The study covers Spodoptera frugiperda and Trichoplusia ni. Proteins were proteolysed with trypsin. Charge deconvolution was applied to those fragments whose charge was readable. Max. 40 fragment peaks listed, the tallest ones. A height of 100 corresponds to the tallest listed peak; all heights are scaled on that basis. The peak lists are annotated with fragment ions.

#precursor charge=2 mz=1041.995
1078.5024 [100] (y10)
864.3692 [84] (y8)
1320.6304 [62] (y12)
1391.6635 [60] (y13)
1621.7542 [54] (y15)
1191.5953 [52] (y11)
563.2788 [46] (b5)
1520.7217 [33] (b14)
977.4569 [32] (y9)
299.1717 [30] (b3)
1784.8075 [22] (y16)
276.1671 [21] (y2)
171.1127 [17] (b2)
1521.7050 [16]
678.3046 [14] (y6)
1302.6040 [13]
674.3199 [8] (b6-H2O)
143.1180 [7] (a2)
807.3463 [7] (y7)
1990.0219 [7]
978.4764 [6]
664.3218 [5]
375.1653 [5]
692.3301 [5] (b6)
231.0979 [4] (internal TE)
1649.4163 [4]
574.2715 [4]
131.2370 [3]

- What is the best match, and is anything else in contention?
  GLQYTEAEITIGEDGTETR (firm, 99%)

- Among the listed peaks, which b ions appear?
  b2, b3, b5, b6 and b14.

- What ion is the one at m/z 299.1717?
  m/z 299.1717 is assigned as b3, that is, the first 3 residues (GLQ), charge 1+.

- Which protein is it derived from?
  F-box-like/WD repeat-containing protein TBL1XR1 (LOC113492719, A0A7E5VCX7, Trichoplusia ni), residues 56 to 74.